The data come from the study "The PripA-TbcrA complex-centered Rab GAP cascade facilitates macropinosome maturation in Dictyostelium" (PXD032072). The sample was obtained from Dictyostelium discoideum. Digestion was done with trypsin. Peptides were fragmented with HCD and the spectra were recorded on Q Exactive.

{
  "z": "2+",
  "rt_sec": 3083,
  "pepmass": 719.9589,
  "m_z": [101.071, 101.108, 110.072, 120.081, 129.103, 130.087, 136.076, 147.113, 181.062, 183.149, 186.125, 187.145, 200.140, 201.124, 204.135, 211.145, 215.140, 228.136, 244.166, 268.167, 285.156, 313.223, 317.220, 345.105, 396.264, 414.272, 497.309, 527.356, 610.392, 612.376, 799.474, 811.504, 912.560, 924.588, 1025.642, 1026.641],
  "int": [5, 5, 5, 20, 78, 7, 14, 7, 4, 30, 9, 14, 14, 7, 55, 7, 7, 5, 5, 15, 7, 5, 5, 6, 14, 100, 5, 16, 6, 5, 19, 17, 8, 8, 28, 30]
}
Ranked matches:
#1 KATLTIGNILPIGK - 99%
Modifications: none
Precursor mass error: +7.9 ppm
Matched intensity: 87%
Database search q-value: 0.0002
Protein match: Large ribosomal subunit protein uL2 (rpl8, P13023)
Position in protein: 94-107
Species: Dictyostelium discoideum
Residues whose order the peaks leave open: K1-A2, T3-L4, G7-N8
Peak identities:
- 101.108: a1
- 129.103: y1-18
- 130.087: y1-17
- 147.113: y1
- 183.149: int LP-28
- 186.125: y2-18
- 187.145: int TL-28
- 200.140: b2
- 204.135: y2
- 211.145: int LP
- 215.140: int TL
- 228.136: int NI
- 268.167: int PIG
- 285.156: int IGN
- 317.220: y3
- 396.264: b4-18
- 414.272: b4
- 497.309: b5-18
- 527.356: y5
- 610.392: b6-18
- 799.474: b8
- 811.504: y8
- 912.560: b9
- 924.588: y9
- 1025.642: b10
- 1026.641: b10+i